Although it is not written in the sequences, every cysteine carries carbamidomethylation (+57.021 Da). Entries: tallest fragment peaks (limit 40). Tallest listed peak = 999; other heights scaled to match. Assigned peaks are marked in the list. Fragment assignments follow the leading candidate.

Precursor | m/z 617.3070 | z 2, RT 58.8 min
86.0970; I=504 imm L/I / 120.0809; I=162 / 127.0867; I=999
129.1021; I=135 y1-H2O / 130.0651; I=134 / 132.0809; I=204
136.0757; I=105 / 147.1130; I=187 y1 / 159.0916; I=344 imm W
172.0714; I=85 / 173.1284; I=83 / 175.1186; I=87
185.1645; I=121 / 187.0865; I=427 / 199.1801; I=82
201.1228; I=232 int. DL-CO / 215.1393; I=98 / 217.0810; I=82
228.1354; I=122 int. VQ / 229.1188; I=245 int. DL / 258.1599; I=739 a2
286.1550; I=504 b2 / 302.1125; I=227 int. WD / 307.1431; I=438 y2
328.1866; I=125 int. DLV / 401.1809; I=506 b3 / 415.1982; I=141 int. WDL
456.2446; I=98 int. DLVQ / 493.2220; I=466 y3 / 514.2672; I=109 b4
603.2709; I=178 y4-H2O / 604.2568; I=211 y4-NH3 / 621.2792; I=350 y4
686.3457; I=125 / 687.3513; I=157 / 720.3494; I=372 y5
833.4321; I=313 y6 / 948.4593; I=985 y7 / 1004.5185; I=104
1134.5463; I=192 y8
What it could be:
  VWDLVQWCK (99%)
Mods: only the fixed ones
Theoretical neutral mass: 1232.6012 Da
Share of listed intensity explained: 72%
Bond coverage: 8 of 8
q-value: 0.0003

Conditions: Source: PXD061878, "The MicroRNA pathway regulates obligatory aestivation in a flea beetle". The sample was sourced from Psylliodes chrysocephalus. The sample: material: whole body, adult females (pool of 4). Enzymatic digestion was performed using trypsin. Note that the data were acquired on Q Exactive with HCD fragmentation.